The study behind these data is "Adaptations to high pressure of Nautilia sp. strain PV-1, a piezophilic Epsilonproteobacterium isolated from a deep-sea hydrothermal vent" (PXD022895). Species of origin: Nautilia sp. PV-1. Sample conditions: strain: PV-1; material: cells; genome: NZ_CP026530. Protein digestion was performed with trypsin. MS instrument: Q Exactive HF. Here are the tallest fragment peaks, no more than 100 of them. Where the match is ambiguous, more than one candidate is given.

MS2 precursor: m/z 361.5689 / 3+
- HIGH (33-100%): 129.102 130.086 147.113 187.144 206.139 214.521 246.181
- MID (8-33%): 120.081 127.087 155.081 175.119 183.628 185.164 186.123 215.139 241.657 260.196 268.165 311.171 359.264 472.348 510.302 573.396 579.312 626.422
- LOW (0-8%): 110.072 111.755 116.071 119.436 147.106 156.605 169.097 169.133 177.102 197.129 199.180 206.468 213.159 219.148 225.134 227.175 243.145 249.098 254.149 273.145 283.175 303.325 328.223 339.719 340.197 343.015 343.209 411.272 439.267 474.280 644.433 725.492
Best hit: GKGPVATIIVK, confident
Modifications: none; Calculated monoisotopic mass: 1081.6859 Da; Mass error: -1.0 ppm; Intensity explained: 48%; Bond coverage: 9 of 10; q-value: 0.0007; Neutral mass: 1081.685 Da; Order taken from the database: G1-K2
Marked peaks: 147.11: y1 | 246.18: y2 | 359.26: y3 | 472.35: y4 | 573.40: y5 | 644.43: y6 | 186.12: b2 | 243.15: b3 | 340.20: b4 | 439.27: b5 | 510.30: b6 | 129.10: y1-H2O | 130.09: y1-NH3 | 626.42: y6-H2O | 725.49: y7-H2O | 169.10: b2-NH3 | 225.13: b3-H2O | 411.27: a5 | 254.15: internal GPV | 268.17: internal PVA | 283.18: internal KGP | 328.22: internal TII